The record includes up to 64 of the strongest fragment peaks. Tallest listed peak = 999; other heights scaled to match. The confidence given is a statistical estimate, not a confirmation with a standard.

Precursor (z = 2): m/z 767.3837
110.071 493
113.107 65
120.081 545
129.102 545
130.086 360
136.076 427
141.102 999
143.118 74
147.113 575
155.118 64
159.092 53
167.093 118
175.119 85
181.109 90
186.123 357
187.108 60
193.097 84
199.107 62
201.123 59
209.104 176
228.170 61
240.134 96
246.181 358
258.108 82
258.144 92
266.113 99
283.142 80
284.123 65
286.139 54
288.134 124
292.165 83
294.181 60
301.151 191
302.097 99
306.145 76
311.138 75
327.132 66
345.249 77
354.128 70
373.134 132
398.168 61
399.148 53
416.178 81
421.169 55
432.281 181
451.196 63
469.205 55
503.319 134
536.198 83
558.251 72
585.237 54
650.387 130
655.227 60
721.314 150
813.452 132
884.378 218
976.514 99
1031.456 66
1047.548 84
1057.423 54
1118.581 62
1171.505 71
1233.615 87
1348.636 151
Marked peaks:
mz,ion
147.113,y1 +K
246.181,y2 +V
345.249,y3 +V
432.281,y4 +S
503.319,y5 +A
650.387,y6 +F
813.452,y7 +Y
976.514,y8 +Y
1047.548,y9 +A
1118.581,y10 +A
1233.615,y11 +D
1348.636,y12 +D
186.123,b1 +(+57.02)-K
301.151,b2 +D
416.178,b3 +D
558.251,b5 +AA
721.314,b6 +Y
884.378,b7 +Y
129.102,y1-H2O
130.086,y1-NH3
228.170,y2-H2O
283.142,b2-H2O
284.123,b2-NH3
398.168,b3-H2O
399.148,b3-NH3
469.205,b4-H2O
1171.505,b10-H2O
187.108,int SV
240.134,int ASV-H2O
258.108,int DAA
258.144,int ASV
302.097,int DDA
306.145,int AAY
311.138,int YF
327.132,int YY
373.134,int DDAA
421.169,int DAAY
120.081,immonium F
136.076,immonium Y
Best hit: (+57.02)-KDDAAYYFASVVK (0.85); K(+57.02)DDAAYYFASVVK (0.05)
Mods: carbamidomethylation on the N-terminus | Chemical formula: C71H104N16O22 | Calculated monoisotopic mass: 1532.7511 Da | Precursor error: +1.1 ppm | Share of listed intensity explained: 66% | Cleavages seen: 12 of 12 | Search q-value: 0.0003 | Protein match: Cell division coordinator CpoB (cpoB, P45955) | Protein positions: 196-208 | Protein's organism: Escherichia coli | Order not fixed by the main ion series: none

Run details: organism=Escherichia coli. Proteolysis was carried out with trypsin. The mass spectrometer used was Q Exactive, with HCD as the fragmentation method.